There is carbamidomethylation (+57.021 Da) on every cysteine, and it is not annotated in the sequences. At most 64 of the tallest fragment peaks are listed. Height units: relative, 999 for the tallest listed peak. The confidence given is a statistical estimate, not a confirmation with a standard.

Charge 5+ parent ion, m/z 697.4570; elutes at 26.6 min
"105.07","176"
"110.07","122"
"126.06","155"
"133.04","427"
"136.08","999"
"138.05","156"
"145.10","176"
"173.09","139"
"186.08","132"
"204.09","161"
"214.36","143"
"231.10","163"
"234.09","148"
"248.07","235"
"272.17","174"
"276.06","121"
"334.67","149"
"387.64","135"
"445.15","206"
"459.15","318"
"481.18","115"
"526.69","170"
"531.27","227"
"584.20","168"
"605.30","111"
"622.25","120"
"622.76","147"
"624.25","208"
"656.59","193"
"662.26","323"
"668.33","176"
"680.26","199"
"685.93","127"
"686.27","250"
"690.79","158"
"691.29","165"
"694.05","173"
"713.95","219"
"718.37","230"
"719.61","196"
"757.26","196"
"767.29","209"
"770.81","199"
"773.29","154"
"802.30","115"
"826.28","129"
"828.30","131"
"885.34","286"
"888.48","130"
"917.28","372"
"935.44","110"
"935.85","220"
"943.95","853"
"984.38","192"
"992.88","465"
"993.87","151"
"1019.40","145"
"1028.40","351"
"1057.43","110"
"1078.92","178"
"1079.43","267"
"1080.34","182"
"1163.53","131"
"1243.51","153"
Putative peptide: CDQHTDCYSCTANTNDCHWCNDHCVPR - very strong
Mods: only the fixed ones
Elemental formula: C135H195N47O51S6
Monoisotopic mass: 3482.2434 Da
Precursor error: +1.5 ppm
Explained intensity: 62%
Bonds covered: 18 of 26
Source protein: Attractin (ATRN, O75882)
Protein's organism: Homo sapiens
Measured neutral mass: 3482.249 Da
Stretches of unproven order: C1-D2, Q3-D6, C20-D22, C24-V25, P26-R27
Annotation: y2 272.17, y4 531.27, y5 668.33, y5^2 334.67, y8 1057.43, y9 1243.51, y9^2 622.25, y10^2 690.79, y11^2 770.81, y12^2 828.30, y13^2 885.34, y14^2 935.85, y14^3 624.25, y15^2 992.88, y15^3 662.26, y16^2 1028.40, y16^3 685.93, y17^2 1078.92, y17^3 719.61, b2 276.06, b6 757.26, b7 917.28, b7^2 459.15, b8 1080.34, b9^2 584.20, y15-NH3^2 984.38, y16-H2O^2 1019.40, a1 133.04, a2 248.07, precursor-NH3^5 694.05, TA-CO internal 145.10, TA internal 173.09, imm(H) 110.07, imm(Y) 136.08, y16^3 13C 686.27, y10^2 13C 691.29

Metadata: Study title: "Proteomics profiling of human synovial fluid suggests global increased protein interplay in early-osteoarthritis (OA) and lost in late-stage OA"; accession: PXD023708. The sample was obtained from Homo sapiens. Experimental condition: material: synovial fluid; clinical group: knee osteoarthritis. Peptides were generated by digestion with trypsin. Acquisition: HCD on Q Exactive HF-X.